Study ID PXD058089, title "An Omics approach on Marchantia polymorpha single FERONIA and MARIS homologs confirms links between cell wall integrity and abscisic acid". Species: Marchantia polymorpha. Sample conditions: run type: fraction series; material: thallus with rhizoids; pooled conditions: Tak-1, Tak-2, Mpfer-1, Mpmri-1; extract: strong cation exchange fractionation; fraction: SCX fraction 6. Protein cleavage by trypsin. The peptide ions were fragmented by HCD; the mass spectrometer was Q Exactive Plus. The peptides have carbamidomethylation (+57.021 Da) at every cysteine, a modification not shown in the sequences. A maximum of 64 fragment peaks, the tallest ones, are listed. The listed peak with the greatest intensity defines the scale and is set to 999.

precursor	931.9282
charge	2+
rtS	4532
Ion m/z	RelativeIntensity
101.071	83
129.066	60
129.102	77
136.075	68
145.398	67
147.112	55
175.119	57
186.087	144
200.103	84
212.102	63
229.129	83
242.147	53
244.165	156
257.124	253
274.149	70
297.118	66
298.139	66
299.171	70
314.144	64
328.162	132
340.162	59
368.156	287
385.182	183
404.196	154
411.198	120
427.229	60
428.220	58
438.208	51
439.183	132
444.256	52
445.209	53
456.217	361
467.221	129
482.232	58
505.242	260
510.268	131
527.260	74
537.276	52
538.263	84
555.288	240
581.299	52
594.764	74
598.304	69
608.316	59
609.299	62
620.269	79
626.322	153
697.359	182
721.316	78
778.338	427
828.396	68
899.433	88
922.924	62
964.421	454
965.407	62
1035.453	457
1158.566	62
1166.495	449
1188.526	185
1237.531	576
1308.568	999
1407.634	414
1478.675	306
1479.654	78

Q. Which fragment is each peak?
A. 147.112 is y1; 244.165 is y2; 404.196 is y3; 505.242 is y4; 620.269 is y5; 721.316 is y6; 778.338 is y7; 964.421 is y8; 1035.453 is y9; 1166.495 is y10; 1237.531 is y11; 1308.568 is y12; 1407.634 is y13; 1478.675 is y14; 129.066 is b2; 186.087 is b3; 257.124 is b4; 385.182 is b5; 456.217 is b6; 555.288 is b7; 626.322 is b8; 697.359 is b9; 828.396 is b10; 899.433 is b11; 129.102 is y1-H2O; 368.156 is b5-NH3; 438.208 is b6-H2O; 537.276 is b7-H2O; 538.263 is b7-NH3; 608.316 is b8-H2O; 609.299 is b8-NH3; 101.071 is a2; 229.129 is a4; 922.924 is parent-H2O++; 200.103 is internal AQ; 242.147 is internal AVA; 299.171 is internal QAV; 314.144 is internal GGAQ; 328.162 is internal GAQA

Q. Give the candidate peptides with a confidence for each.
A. AGGAQAVAAMAWGTDTCPK
Reliability: very strong, 99%
Next best: none close